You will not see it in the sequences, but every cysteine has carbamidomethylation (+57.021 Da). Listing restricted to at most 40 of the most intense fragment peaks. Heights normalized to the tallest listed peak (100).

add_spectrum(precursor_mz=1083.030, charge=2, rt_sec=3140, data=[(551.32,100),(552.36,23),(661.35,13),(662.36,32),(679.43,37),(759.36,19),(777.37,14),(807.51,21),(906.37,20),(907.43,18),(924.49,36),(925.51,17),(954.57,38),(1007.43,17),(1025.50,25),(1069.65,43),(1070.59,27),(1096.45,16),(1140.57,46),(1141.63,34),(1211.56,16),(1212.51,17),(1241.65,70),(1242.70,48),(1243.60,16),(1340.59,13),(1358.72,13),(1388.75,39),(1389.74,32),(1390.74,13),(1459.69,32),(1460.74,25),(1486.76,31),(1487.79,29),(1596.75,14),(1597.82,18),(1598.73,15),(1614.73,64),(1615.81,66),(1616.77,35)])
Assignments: 551.32 (y5+); 679.43 (y6+); 807.51 (y7+); 954.57 (y8+); 1069.65 (y9+); 1140.57 (y10+); 1241.65 (y11+); 1388.75 (y12+); 1459.69 (y13+); 777.37 (b7+); 924.49 (b8+); 1025.50 (b9+); 1096.45 (b10+); 1211.56 (b11+); 1358.72 (b12+); 1486.76 (b13+); 1614.73 (b14+); 661.35 (y6-H2O+); 662.36 (y6-NH3+); 759.36 (b7-H2O+); 906.37 (b8-H2O+); 1007.43 (b9-H2O+); 1340.59 (b12-H2O+); 1596.75 (b14-H2O+); 1597.82 (b14-NH3+); 552.36 (y5+ isotope); 925.51 (b8+ isotope); 1070.59 (y9+ isotope); 1141.63 (y10+ isotope); 1242.70 (y11+ isotope); 1389.74 (y12+ isotope); 1460.74 (y13+ isotope); 1487.79 (b13+ isotope); 1598.73 (b14-NH3+ isotope); 1615.81 (b14+ isotope)
Sequence: ALYQTEAFTADFQQPTEAK[Label:13C(6)]
Posterior probability: 99%
Could also be: -
Modifications: a heavy SILAC label on K19; Calculated mass: 2164.0420 Da; Backbone bonds with an ion: 9 of 18; Protein: Serine protease inhibitor A3K (Serpina3k, P07759); Order taken from the database: A1-E6, P15-K19

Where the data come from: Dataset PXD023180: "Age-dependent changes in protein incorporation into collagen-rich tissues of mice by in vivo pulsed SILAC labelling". The sample under study is from Mus musculus. Experimental condition: treatment: pulsed SILAC heavy lysine diet. Digestion enzyme: trypsin. Spectra were acquired by CID fragmentation. Fragments were measured at unit resolution, so match them within 0.5 m/z.